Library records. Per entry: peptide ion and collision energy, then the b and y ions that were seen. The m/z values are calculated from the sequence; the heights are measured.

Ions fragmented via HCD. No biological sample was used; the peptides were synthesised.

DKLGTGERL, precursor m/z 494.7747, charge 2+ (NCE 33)
[132.102, 1] "y1"
[244.129, 51] "b2"
[288.203, 5] "y2"
[357.213, 31] "b3"
[373.214, 1] "y7^2"
[414.235, 3] "b4"
[417.246, 1] "y3"
[429.227, 5] "b8^2"
[437.261, 23] "y8^2"
[474.267, 12] "y4"
[515.282, 1] "b5"
[572.304, 1] "b6"
[575.315, 12] "y5"
[632.336, 100] "y6"
[745.420, 70] "y7"
[857.448, 1] "b8"

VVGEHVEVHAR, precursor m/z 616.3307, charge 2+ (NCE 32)
[383.215, 42] "y3"
[424.230, 92] "y7^2"
[517.262, 90] "y9^2"
[566.797, 36] "y10^2"
[611.326, 68] "y5"
[710.394, 51] "y6"
[1033.517, 100] "y9"

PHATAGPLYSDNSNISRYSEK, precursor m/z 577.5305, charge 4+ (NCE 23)
[147.113, 1] "y1"
[235.119, 1] "b2"
[268.135, 2] "b6^2"
[306.156, 1] "b3"
[316.661, 36] "b7^2"
[363.187, 1] "y3"
[373.203, 14] "b8^2"
[407.204, 1] "b4"
[438.209, 1] "y11^3"
[454.735, 5] "b9^2"
[467.220, 4] "y12^3"
[478.241, 3] "b5"
[498.251, 3] "b10^2"
[498.759, 2] "y8^2"
[521.574, 18] "y13^3"
[526.251, 1] "y4"
[535.262, 51] "b6"
[542.275, 4] "y9^2"
[555.764, 1] "b11^2"
[591.620, 15] "y15^3"
[599.297, 12] "y10^2"
[610.627, 3] "y16^3"
[632.315, 1] "b7"
[634.306, 1] "y17^3"
[656.810, 21] "y11^2"
[700.326, 88] "y12^2"
[713.323, 1] "b14^2"
[737.354, 1] "y20^3"
[745.399, 36] "b8"
[769.384, 2] "y6"
[781.858, 100] "y13^2"
[838.400, 15] "y14^2"
[882.468, 1] "y7"
[886.926, 1] "y15^2"
[908.462, 2] "b9"
[915.437, 1] "y16^2"
[1083.543, 1] "y9"

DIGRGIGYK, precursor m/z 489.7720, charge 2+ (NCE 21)
[147.113, 13] "y1"
[229.118, 4] "b2"
[310.176, 2] "y2"
[367.198, 5] "y3"
[375.716, 7] "y7^2"
[416.719, 1] "b8^2"
[432.259, 100] "y8^2"
[442.241, 1] "b4"
[537.303, 2] "y5"
[612.346, 8] "b6"
[669.368, 7] "b7"
[750.426, 12] "y7"
[832.431, 25] "b8"

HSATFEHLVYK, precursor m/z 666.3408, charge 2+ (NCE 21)
[147.113, 18] "y1"
[225.098, 100] "b2"
[296.135, 15] "b3"
[310.176, 78] "y2"
[397.183, 13] "b4"
[405.680, 6] "b7^2"
[409.245, 20] "y3"
[462.222, 28] "b8^2"
[511.756, 48] "b9^2"
[522.329, 9] "y4"
[544.251, 9] "b5"
[593.288, 74] "b10^2"
[597.811, 61] "y10^2"
[659.388, 21] "y5"
[673.294, 17] "b6"
[788.430, 12] "y6"
[810.353, 9] "b7"
[923.437, 20] "b8"
[935.499, 17] "y7"
[1022.505, 63] "b9"
[1036.546, 32] "y8"
[1107.583, 90] "y9"
[1185.569, 16] "b10"
[1194.615, 53] "y10"

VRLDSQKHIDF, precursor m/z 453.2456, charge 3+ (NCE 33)
[166.086, 100] "y1"
[242.648, 6] "b4^2"
[256.177, 11] "b2"
[281.113, 46] "y2"
[286.164, 2] "b5^2"
[330.179, 1] "y5^2"
[369.261, 4] "b3"
[414.240, 1] "b7^2"
[437.725, 8] "y7^2"
[482.770, 51] "b8^2"
[484.288, 88] "b4"
[531.256, 7] "y4"
[539.312, 39] "b9^2"
[571.320, 16] "b5"
[596.825, 55] "b10^2"
[629.831, 1] "y10^2"
[659.351, 11] "y5"
[699.378, 11] "b6"
[827.473, 44] "b7"
[964.532, 2] "b8"